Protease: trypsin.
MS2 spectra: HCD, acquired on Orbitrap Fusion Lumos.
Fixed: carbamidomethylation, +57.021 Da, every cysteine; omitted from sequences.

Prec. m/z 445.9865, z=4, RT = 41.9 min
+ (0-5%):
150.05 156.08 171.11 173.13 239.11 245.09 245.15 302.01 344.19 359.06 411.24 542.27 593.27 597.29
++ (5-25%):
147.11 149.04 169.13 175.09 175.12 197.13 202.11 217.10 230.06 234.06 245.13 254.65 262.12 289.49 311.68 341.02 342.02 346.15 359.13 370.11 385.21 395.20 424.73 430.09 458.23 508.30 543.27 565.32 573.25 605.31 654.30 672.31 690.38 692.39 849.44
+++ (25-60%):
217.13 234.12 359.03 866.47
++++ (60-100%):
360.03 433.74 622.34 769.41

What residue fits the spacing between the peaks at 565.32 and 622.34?
Subtraction gives 57.02, which matches the residue mass of glycine (G) (57.02).

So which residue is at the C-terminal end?
Arginine [R].

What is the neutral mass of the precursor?
The neutral mass is 1779.917 Da, from (m/z − 1.00728) × 4.

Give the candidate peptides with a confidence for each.
NFNK(gg)TPVPFGGPHVR
Match probability: 99%

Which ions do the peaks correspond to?
175.12 -> y1; 411.24 -> y3; 508.30 -> y4; 254.65 -> y4 2+; 565.32 -> y5; 622.34 -> y6; 311.68 -> y6 2+; 769.41 -> y7; 385.21 -> y7 2+; 866.47 -> y8; 433.74 -> y8 2+; 289.49 -> y8 3+; 262.12 -> b2; 605.31 -> y6-NH3; 849.44 -> y8-NH3; 245.09 -> b2-NH3; 359.13 -> b3-NH3; 234.12 -> a2; 169.13 -> int PV-CO; 197.13 -> int PV; 217.13 -> int PF-CO; 245.13 -> int PF; 344.19 -> int K(gg)T

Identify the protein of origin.
Myozenin-3 (Myoz3, Q8R4E4), residues 187 to 201.

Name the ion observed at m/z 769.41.
Peak at m/z 769.41, assigned y7: the last 7 residues (FGGPHVR), charge 1+.